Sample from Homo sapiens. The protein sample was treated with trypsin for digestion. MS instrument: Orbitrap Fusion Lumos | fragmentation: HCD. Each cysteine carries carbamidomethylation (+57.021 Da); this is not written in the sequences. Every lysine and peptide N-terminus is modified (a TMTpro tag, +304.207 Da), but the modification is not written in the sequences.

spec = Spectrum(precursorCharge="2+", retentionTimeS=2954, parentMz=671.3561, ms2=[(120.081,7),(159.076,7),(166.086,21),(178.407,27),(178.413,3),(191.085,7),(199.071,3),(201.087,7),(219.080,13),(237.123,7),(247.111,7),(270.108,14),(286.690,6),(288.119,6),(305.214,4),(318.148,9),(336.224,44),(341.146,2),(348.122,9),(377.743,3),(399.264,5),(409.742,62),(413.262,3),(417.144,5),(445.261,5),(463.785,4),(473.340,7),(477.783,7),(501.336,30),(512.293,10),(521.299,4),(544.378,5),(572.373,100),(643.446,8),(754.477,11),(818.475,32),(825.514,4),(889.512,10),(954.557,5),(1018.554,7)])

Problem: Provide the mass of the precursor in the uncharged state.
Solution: 1340.698 Da = 2 × (m/z − 1.00728).

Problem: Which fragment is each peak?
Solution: 166.086 y1, 237.123 y2, 501.336 b2, 572.373 b3, 818.475 b5, 889.512 b6, 1018.554 b7, 754.477 b5-CH4SO, 825.514 b6-CH4SO, 954.557 b7-CH4SO, 473.340 a2, 544.378 a3, 159.076 SA internal, 191.085 M[Oxidation]A-CO internal, 201.087 AE internal, 219.080 M[Oxidation]A internal, 247.111 VM[Oxidation] internal, 270.108 AES-H2O internal, 288.119 AES internal, 318.148 AVM[Oxidation] internal, 348.122 M[Oxidation]AE internal, 120.081 imm. F, 305.214 whole tag

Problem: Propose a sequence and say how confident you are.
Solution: PVAVM[Oxidation]AESAF
Assignment confidence: high
Other candidates: none

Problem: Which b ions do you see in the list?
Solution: b2, b3, b5, b6 and b7.

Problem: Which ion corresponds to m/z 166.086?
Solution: m/z 166.086 is due to y1, that is, the last residue (F), charge 1+.

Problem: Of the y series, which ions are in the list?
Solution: y1 and y2.

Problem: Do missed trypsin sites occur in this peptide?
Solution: None were missed.